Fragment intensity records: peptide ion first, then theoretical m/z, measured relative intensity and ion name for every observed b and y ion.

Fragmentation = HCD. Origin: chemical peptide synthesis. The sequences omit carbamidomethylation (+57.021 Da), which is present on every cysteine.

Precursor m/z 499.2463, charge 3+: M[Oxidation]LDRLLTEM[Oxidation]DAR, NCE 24
1) m=175.119 i=60 "y1"
2) m=246.156 i=1000 "y2"
3) m=254.613 i=60 "y4(2+)"
4) m=261.127 i=110 "b2"
5) m=266.631 i=90 "b4(2+)"
6) m=319.134 i=90 "y5(2+)"
7) m=323.173 i=390 "b5(2+)"
8) m=361.183 i=230 "y3"
9) m=369.658 i=330 "y6(2+)"
10) m=376.154 i=20 "b3"
11) m=379.715 i=200 "b6(2+)"
12) m=426.200 i=40 "y7(2+)"
13) m=430.239 i=220 "b7(2+)"
14) m=494.760 i=60 "b8(2+)"
15) m=508.218 i=530 "y4"
16) m=532.255 i=100 "b4"
17) m=560.793 i=90 "y9(2+)"
18) m=568.278 i=20 "b9(2+)"
19) m=618.306 i=820 "y10(2+)"
20) m=625.791 i=30 "b10(2+)"
21) m=637.261 i=460 "y5"
22) m=645.339 i=510 "b5"
23) m=674.848 i=310 "y11(2+)"
24) m=738.309 i=710 "y6"
25) m=758.423 i=330 "b6"
26) m=851.393 i=40 "y7"
27) m=859.471 i=90 "b7"
28) m=988.513 i=40 "b8"

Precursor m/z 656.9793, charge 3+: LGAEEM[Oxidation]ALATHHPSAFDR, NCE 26
1) m=171.113 i=571 "b2"
2) m=175.119 i=286 "y1"
3) m=242.150 i=429 "b3"
4) m=346.672 i=214 "y6(2+)"
5) m=415.201 i=214 "y7(2+)"
6) m=534.255 i=286 "y9(2+)"
7) m=569.773 i=429 "y10(2+)"
8) m=626.315 i=500 "y11(2+)"
9) m=661.834 i=357 "y12(2+)"
10) m=692.336 i=1000 "y6"
11) m=735.351 i=500 "y13(2+)"
12) m=799.873 i=714 "y14(2+)"
13) m=864.394 i=714 "y15(2+)"
14) m=899.912 i=357 "y16(2+)"
15) m=928.423 i=571 "y17(2+)"

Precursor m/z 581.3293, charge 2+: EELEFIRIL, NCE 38
1) m=132.102 i=30 "y1"
2) m=245.186 i=40 "y2"
3) m=259.092 i=380 "b2"
4) m=372.177 i=40 "b3"
5) m=401.287 i=370 "y3"
6) m=501.219 i=10 "b4"
7) m=514.371 i=400 "y4"
8) m=661.440 i=1000 "y5"
9) m=790.482 i=780 "y6"
10) m=903.566 i=510 "y7"
11) m=917.473 i=20 "b7"
12) m=1032.609 i=30 "y8"

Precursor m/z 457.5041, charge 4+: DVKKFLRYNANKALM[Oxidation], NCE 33
1) m=166.053 i=1000 "y1"
2) m=215.103 i=143 "b2"
3) m=279.137 i=214 "y2"
4) m=388.889 i=71 "b9(3+)"
5) m=444.277 i=36 "b7(2+)"
6) m=450.582 i=36 "b11(3+)"
7) m=471.293 i=36 "b4"
8) m=478.269 i=286 "y4"
9) m=516.960 i=464 "b13(3+)"
10) m=525.808 i=71 "b8(2+)"
11) m=538.305 i=143 "y13(3+)"
12) m=548.782 i=36 "y9(2+)"
13) m=554.654 i=107 "b14(3+)"
14) m=582.830 i=500 "b9(2+)"
15) m=592.312 i=179 "y5"
16) m=605.324 i=107 "y10(2+)"
17) m=618.361 i=250 "b5"
18) m=675.370 i=143 "b11(2+)"
19) m=678.858 i=107 "y11(2+)"
20) m=739.417 i=71 "b12(2+)"
21) m=742.906 i=71 "y12(2+)"
22) m=774.936 i=71 "b13(2+)"

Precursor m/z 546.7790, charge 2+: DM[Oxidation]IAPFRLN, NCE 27
1) m=133.061 i=60 "y1"
2) m=246.145 i=20 "y2"
3) m=263.070 i=750 "b2"
4) m=323.687 i=30 "y5(2+)"
5) m=376.154 i=460 "b3"
6) m=402.246 i=20 "y3"
7) m=424.210 i=20 "b7(2+)"
8) m=447.191 i=190 "b4"
9) m=480.752 i=10 "b8(2+)"
10) m=489.266 i=20 "y8(2+)"
11) m=549.314 i=20 "y4"
12) m=646.367 i=1000 "y5"
13) m=717.404 i=520 "y6"
14) m=830.488 i=360 "y7"
15) m=847.413 i=20 "b7"
16) m=960.497 i=20 "b8"

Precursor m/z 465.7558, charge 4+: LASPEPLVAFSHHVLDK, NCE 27
1) m=147.113 i=110 "y1"
2) m=185.128 i=180 "b2"
3) m=262.140 i=140 "y2"
4) m=272.160 i=70 "b3"
5) m=306.179 i=20 "y5(2+)"
6) m=328.175 i=10 "y8(3+)"
7) m=351.854 i=40 "y9(3+)"
8) m=369.213 i=70 "b4"
9) m=374.709 i=70 "y6(2+)"
10) m=375.224 i=110 "y3"
11) m=384.877 i=50 "y10(3+)"
12) m=418.225 i=160 "y7(2+)"
13) m=454.922 i=350 "y12(3+)"
14) m=474.292 i=70 "y4"
15) m=491.759 i=470 "y8(2+)"
16) m=498.256 i=450 "b5"
17) m=527.277 i=1000 "y9(2+)"
18) m=530.288 i=270 "y14(3+)"
19) m=559.298 i=140 "y15(3+)"
20) m=576.812 i=1000 "y10(2+)"
21) m=595.309 i=200 "b6"
22) m=611.351 i=130 "y5"
23) m=633.354 i=190 "y11(2+)"
24) m=681.880 i=630 "y12(2+)"
25) m=708.393 i=190 "b7"
26) m=746.401 i=50 "y13(2+)"
27) m=748.410 i=80 "y6"
28) m=794.928 i=50 "y14(2+)"
29) m=807.461 i=10 "b8"
30) m=835.442 i=120 "y7"
31) m=982.510 i=80 "y8"
32) m=1053.548 i=80 "y9"
33) m=1152.616 i=20 "y10"

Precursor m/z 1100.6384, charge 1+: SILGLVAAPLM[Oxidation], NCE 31
1) m=166.053 i=140 "y1"
2) m=201.123 i=20 "b2"
3) m=279.137 i=90 "y2"
4) m=314.207 i=20 "b3"
5) m=371.229 i=110 "b4"
6) m=376.190 i=1000 "y3"
7) m=447.227 i=330 "y4"
8) m=484.313 i=110 "b5"
9) m=518.264 i=40 "y5"
10) m=583.381 i=30 "b6"
11) m=654.419 i=70 "b7"
12) m=725.456 i=30 "b8"
13) m=730.417 i=20 "y7"